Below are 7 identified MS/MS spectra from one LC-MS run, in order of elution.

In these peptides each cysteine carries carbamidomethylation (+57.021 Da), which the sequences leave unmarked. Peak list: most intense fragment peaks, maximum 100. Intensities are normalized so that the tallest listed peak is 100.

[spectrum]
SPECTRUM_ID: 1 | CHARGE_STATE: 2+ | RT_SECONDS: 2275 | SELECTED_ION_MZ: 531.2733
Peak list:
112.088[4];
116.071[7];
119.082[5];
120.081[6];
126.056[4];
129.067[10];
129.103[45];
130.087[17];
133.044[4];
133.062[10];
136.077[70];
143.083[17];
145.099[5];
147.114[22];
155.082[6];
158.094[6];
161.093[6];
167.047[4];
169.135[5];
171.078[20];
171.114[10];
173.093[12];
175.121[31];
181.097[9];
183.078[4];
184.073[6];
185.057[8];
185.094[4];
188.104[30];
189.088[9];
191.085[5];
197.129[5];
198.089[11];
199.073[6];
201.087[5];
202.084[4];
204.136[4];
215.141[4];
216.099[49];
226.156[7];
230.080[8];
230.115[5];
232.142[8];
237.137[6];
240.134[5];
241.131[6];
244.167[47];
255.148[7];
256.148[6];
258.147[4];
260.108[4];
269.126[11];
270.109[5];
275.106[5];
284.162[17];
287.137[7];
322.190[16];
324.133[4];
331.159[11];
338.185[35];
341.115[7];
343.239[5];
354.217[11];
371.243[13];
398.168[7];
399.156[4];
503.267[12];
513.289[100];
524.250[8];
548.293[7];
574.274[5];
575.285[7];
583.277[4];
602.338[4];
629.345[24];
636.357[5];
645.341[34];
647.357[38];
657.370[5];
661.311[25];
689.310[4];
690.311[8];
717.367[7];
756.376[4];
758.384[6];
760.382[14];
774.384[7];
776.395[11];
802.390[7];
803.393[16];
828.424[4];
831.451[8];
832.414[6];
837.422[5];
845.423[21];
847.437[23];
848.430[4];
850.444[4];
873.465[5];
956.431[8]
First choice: STLVHADYR
Probability correct: 0.98
Theoretical neutral mass: 1060.5302 Da | Bonds covered: 6 of 8
Fragment annotation: 112.088 [imm(R-17)], 136.077 [imm(Y)], 158.094 [y1-17], 161.093 [a2], 171.078 [b2-18], 175.121 [y1], 189.088 [b2], 284.162 [b3-18], 324.133 [internal-HAD], 331.159 [y5(2+)], 338.185 [y2], 524.250 [y4], 661.311 [y5], 760.382 [y6], 873.465 [y7]

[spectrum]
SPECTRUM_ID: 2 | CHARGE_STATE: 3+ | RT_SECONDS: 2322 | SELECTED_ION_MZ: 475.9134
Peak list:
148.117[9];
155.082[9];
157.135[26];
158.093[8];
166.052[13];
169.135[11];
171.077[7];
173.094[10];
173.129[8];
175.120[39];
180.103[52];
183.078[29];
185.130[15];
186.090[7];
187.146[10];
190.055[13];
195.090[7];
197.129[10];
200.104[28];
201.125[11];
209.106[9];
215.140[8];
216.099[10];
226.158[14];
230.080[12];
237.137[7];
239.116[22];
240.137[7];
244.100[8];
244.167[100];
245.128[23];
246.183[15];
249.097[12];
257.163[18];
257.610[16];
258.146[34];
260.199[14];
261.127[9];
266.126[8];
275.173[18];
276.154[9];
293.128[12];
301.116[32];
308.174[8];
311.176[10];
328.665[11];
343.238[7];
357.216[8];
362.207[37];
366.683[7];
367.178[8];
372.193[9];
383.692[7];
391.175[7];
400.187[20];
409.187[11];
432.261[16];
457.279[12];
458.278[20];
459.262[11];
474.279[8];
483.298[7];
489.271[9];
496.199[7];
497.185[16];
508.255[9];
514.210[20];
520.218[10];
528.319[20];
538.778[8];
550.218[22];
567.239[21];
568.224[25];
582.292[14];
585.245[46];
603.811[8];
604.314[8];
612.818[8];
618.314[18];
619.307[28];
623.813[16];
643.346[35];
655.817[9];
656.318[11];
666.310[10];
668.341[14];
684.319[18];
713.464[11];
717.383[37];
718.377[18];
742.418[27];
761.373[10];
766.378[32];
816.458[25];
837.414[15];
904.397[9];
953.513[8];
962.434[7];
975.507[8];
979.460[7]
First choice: QHTM(ox)AVVDGGAVPK
Probability correct: 0.99
Theoretical neutral mass: 1424.7082 Da | Bonds covered: 9 of 13
Fragment annotation: 186.090 [internal-GGA], 226.158 [y2-18], 230.080 [internal-DGG], 244.167 [y2], 249.097 [b2-17], 257.610 [b4(2+)], 266.126 [b2], 293.128 [b5(2+)], 301.116 [internal-DGGA], 343.238 [y3], 367.178 [b3], 496.199 [b4-18], 497.185 [b4-17], 514.210 [b4], 528.319 [y6], 567.239 [b5-18], 568.224 [b5-17], 585.245 [b5], 643.346 [y7], 666.310 [b6-18], 684.319 [b6], 742.418 [y8]

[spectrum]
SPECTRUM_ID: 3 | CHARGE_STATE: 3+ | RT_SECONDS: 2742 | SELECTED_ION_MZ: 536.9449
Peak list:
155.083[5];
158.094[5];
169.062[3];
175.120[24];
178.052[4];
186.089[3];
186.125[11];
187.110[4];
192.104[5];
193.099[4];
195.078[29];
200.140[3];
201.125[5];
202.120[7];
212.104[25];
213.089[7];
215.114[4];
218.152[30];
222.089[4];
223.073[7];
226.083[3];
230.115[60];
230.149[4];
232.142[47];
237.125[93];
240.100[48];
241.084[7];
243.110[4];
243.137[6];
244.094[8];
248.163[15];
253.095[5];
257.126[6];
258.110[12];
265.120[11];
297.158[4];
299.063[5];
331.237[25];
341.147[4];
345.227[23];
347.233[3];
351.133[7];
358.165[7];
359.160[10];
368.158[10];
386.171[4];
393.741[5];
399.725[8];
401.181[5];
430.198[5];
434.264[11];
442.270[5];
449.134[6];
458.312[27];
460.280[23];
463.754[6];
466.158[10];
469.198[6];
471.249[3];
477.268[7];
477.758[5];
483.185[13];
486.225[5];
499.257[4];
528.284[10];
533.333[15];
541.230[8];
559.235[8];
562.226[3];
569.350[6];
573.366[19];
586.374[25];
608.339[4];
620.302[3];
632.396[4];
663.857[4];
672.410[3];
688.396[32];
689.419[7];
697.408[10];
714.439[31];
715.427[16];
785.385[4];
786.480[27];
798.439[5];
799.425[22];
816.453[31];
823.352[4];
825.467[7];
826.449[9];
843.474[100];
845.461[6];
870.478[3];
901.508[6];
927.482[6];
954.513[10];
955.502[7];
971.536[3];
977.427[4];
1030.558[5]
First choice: TYEGKEDPGVVSVTK
Probability correct: 0.99
Theoretical neutral mass: 1607.8043 Da | Bonds covered: 11 of 14
Fragment annotation: 230.149 [y2-18], 237.125 [a2], 248.163 [y2], 265.120 [b2], 347.233 [y3], 393.741 [y8(2+)], 434.264 [y4], 533.333 [y5], 608.339 [y12(2+)], 632.396 [y6], 663.857 [y13-18(2+)], 672.410 [y7-17], 689.419 [y7], 786.480 [y8], 823.352 [b7], 901.508 [y9], 977.427 [b9], 1030.558 [y10]
Probably mixed in: TQEQQLIGR/2 at m/z 536.79, with 175.120 [y1], 230.115 [b2], 232.142 [y2], 345.227 [y3], 359.160 [b3], 458.312 [y4], 586.374 [y5], 843.474 [y7], 971.536 [y8]

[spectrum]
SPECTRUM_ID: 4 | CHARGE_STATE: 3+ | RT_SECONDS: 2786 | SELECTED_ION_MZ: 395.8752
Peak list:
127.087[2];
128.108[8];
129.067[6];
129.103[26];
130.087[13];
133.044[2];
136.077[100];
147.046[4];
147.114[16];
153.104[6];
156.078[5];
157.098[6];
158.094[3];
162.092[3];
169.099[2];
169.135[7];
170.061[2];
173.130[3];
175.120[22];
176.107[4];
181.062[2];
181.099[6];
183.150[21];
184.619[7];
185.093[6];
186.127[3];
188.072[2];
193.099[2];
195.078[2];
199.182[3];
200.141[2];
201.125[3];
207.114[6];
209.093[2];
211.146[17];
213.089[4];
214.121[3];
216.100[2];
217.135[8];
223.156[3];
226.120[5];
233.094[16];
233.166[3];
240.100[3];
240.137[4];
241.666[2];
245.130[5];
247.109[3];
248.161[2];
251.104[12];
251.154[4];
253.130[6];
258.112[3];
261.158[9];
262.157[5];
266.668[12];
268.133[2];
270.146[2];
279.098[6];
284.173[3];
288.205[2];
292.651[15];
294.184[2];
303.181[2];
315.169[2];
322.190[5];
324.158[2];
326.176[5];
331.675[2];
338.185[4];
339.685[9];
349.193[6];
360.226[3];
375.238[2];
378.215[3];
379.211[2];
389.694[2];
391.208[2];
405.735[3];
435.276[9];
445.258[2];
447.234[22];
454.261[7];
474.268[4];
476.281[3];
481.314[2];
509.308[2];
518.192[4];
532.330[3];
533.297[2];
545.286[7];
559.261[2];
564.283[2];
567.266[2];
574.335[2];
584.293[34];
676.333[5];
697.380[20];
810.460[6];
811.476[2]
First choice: YDPLLHGNTR
Probability correct: 0.99
Theoretical neutral mass: 1184.5938 Da | Bonds covered: 6 of 9
Fragment annotation: 136.077 [imm(Y)], 158.094 [y1-17], 175.120 [y1], 251.104 [a2], 279.098 [b2], 292.651 [y5(2+)], 326.176 [internal-DPL], 349.193 [y6(2+)], 405.735 [y7(2+)], 445.258 [y8-18(2+)], 447.234 [y4], 454.261 [y8(2+)], 567.266 [y5-17], 584.293 [y5], 697.380 [y6], 810.460 [y7]

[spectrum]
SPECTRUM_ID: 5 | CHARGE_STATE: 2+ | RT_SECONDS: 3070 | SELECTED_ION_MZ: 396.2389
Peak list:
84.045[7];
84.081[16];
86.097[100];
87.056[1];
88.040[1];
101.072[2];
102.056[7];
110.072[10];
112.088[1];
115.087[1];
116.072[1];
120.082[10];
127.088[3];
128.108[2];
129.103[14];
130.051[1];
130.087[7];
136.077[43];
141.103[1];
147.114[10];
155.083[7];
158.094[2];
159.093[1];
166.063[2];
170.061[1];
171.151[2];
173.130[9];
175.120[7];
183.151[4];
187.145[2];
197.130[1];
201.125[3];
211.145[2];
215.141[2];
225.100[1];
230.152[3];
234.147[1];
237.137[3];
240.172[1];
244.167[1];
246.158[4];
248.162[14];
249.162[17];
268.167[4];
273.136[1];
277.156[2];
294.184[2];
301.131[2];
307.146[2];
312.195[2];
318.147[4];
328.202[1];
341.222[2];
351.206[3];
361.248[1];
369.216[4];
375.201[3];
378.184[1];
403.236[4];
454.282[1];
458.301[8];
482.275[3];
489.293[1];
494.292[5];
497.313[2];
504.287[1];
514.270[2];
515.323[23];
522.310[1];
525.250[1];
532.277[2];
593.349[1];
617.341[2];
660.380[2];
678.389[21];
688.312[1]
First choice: IYGPLTK
Probability correct: 0.99
Theoretical neutral mass: 790.4589 Da | Bonds covered: 6 of 6
Fragment annotation: 84.081 [imm(K-17)], 86.097 [imm(L/I)], 127.088 [internal-GP-28], 129.103 [y1-18], 130.087 [y1-17], 136.077 [imm(Y)], 147.114 [y1], 155.083 [internal-GP], 183.151 [internal-PL-28], 187.145 [internal-LT-28], 197.130 [internal-LT-18], 211.145 [internal-PL], 215.141 [internal-LT], 230.152 [y2-18], 248.162 [y2], 249.162 [a2], 268.167 [internal-GPL], 277.156 [b2], 294.184 [internal-PLT-18], 312.195 [internal-PLT], 318.147 [internal-YGP], 361.248 [y3], 369.216 [internal-GPLT], 458.301 [y4], 497.313 [y5-18], 515.323 [y5], 660.380 [y6-18], 678.389 [y6]

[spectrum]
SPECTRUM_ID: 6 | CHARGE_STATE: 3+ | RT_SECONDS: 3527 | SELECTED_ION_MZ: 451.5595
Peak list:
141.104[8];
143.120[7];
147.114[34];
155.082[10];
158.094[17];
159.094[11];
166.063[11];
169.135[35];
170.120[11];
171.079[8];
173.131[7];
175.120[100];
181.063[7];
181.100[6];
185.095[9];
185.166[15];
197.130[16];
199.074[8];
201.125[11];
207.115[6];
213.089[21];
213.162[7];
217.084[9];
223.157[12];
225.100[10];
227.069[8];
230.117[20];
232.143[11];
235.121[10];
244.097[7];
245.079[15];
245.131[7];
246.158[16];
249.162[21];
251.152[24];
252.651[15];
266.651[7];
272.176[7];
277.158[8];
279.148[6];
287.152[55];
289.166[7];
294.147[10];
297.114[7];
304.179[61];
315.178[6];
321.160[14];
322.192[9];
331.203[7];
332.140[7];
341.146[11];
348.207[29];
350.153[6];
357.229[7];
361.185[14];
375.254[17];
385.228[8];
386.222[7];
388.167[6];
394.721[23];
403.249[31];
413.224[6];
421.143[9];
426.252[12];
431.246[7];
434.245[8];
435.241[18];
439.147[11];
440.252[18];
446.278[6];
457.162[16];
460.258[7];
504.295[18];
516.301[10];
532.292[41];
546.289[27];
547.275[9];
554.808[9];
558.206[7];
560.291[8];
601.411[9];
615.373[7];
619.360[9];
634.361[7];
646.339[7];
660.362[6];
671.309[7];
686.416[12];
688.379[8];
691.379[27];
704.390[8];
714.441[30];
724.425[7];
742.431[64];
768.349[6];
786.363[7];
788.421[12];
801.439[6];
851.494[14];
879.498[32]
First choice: HLPSPPKCCTR
Probability correct: 0.95
Theoretical neutral mass: 1351.6489 Da | Bonds covered: 6 of 10
Fragment annotation: 158.094 [y1-17], 175.120 [y1], 223.157 [a2], 251.152 [b2], 266.651 [b5(2+)], 315.178 [b6(2+)], 348.207 [b3], 435.241 [b4], 504.295 [a5], 532.292 [b5]

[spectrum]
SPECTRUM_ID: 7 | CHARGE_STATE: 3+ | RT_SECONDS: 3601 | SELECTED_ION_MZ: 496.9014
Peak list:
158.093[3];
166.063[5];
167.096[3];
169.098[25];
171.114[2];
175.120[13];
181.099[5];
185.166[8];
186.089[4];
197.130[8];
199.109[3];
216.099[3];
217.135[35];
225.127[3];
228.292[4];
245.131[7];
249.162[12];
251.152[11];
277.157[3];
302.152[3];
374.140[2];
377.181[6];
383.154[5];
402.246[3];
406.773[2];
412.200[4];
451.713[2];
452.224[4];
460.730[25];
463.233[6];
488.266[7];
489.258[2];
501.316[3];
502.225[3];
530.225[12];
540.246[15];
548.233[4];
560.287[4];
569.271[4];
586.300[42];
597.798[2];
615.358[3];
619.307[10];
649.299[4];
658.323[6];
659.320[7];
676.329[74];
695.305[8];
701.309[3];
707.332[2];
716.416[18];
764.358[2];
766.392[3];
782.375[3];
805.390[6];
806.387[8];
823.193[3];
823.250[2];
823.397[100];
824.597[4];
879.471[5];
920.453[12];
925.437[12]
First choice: LHPDPM(ox)ELYSDR
Probability correct: 0.90
Theoretical neutral mass: 1487.6715 Da | Bonds covered: 7 of 11
Fragment annotation: 158.093 [y1-17], 175.120 [y1], 251.152 [b2], 377.181 [y3], 463.233 [b4], 540.246 [y4], 560.287 [b5], 764.358 [y6-18], 782.375 [y6]

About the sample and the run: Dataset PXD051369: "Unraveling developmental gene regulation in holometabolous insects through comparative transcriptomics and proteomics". organism=Bombyx mori. Recorded for this sample: material: whole animal; time: egg, freshly laid (white); stage: egg. Proteolysis: trypsin. Recorded with HCD fragmentation (instrument: Orbitrap Exploris 480).